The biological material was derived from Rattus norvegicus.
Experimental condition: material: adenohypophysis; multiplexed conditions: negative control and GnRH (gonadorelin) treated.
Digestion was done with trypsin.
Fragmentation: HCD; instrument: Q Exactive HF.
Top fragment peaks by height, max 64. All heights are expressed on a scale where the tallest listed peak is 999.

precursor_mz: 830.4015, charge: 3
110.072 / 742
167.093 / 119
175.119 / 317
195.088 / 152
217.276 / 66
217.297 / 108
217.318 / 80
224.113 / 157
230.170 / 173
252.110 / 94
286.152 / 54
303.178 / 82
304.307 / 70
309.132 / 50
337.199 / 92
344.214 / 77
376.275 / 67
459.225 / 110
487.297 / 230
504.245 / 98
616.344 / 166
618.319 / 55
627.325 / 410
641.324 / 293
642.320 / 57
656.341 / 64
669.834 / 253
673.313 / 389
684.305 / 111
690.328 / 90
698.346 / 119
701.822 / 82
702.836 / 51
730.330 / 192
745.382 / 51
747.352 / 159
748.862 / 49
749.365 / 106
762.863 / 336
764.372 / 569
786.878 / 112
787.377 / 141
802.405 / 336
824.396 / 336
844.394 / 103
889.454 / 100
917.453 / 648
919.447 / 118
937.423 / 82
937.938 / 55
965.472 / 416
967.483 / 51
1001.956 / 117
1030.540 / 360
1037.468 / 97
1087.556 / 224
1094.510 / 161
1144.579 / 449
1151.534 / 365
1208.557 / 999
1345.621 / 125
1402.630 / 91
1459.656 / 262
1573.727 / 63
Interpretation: (tmt)-NC(cam)WGK(ac)IGGHGGEYGEEALQR - 0.90
PTMs: a TMT 6/10/11-plex tag on the N-terminus, carbamidomethylation on C2 and acetylation on K5
Calculated mass: 2488.1756 Da
Precursor mass error: +2.8 ppm
Share of listed intensity explained: 81%
Measured neutral mass: 2488.183 Da
Fragment annotation: y1 (175.119); y2 (303.178); y4 (487.297); y5 (616.344); y6 (745.382); y7 (802.405); y8 (965.472); y9 (1094.510); y10 (1151.534); y11 (1208.557); y12 (1345.621); y12++ (673.313); y13 (1402.630); y13++ (701.822); y14 (1459.656); y14++ (730.330); y15++ (786.878); b1 (344.214); b2 (504.245); b3 (690.328); b4 (747.352); b5 (917.453); b5++ (459.225); b6 (1030.540); b7 (1087.556); b8 (1144.579); b9++ (641.324); b10++ (669.834); b11++ (698.346); b12++ (762.863); b13++ (844.394); b15++ (937.423); b16++ (1001.956); b17++ (1037.468); y2-NH3 (286.152); a5 (889.454); parent-H2O+++ (824.396); int(GH-CO) (167.093); int(GH) (195.088); int(GGH) (252.110); int(GGHG) (309.132); imm H (110.072); tag ion (230.170); y15++ isotope (787.377)